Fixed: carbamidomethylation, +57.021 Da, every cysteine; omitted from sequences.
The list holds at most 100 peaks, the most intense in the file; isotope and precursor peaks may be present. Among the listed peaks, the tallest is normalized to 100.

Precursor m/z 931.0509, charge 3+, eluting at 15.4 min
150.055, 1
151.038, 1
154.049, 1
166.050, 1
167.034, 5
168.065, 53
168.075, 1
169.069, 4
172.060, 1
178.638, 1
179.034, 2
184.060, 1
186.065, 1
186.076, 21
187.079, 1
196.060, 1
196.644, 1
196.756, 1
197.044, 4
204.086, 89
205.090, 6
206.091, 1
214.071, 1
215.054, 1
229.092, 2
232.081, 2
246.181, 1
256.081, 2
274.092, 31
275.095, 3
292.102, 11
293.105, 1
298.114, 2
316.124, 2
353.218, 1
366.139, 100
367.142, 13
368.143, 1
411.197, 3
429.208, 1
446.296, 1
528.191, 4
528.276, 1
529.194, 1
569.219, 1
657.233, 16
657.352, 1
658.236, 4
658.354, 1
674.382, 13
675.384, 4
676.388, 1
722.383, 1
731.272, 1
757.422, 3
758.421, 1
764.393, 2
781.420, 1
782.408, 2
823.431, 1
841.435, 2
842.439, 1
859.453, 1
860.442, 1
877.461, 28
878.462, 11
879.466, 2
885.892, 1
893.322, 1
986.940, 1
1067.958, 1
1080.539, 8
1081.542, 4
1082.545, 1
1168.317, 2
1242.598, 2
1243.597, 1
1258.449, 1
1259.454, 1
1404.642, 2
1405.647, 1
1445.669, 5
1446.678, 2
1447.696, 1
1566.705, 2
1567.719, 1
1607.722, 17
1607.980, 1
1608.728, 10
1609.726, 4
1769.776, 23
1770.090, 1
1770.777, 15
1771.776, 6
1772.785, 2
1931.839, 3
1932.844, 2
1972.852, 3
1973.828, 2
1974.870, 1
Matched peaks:
HexNAc-2H2O	168.07
HexNAc-2H2O 13C	169.07
HexNAc-H2O	186.08
HexNAc-H2O 13C	187.08
HexNAc	204.09
HexNAc 13C	205.09
HexNAc 13C2	206.09
b3+	229.09
NeuAc-H2O	274.09
NeuAc-H2O 13C	275.10
NeuAc	292.10
NeuAc 13C	293.11
HexHexNAc	366.14
HexHexNAc 13C	367.14
HexHexNAc 13C2	368.14
b5-H2O+	411.20
b5+	429.21
y4+	446.30
Hex2HexNAc	528.19
b6+	528.28
Hex2HexNAc 13C	529.19
HexHexNAcNeuAc	657.23
HexHexNAcNeuAc 13C	658.24
Y0+	674.38
Y0+ 13C	675.38
Y0+ 13C2	676.39
Y1+	877.46
Y1+ 13C	878.46
Y1+ 13C2	879.47
Y2+	1080.54
Y2+ 13C	1081.54
Y2+ 13C2	1082.55
Y3+	1242.60
Y3+ 13C	1243.60
Y4+	1404.64
Y4+ 13C	1405.65
Y5+	1566.71
Y5+ 13C	1567.72
Sequence: GGN(HexNAc5Hex5NeuAc1)LSVK, probability 90%
Mods: an N-glycan of composition HexNAc5Hex5NeuAc1 on N3 | Matched intensity: 74% | Bond coverage: 3 of 6 | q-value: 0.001 | Precursor neutral mass: 2790.131 Da | Residues whose order the peaks leave open: G1-N3, L4-S5

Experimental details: The peptides result from digestion with trypsin. How were the ions fragmented? By HCD.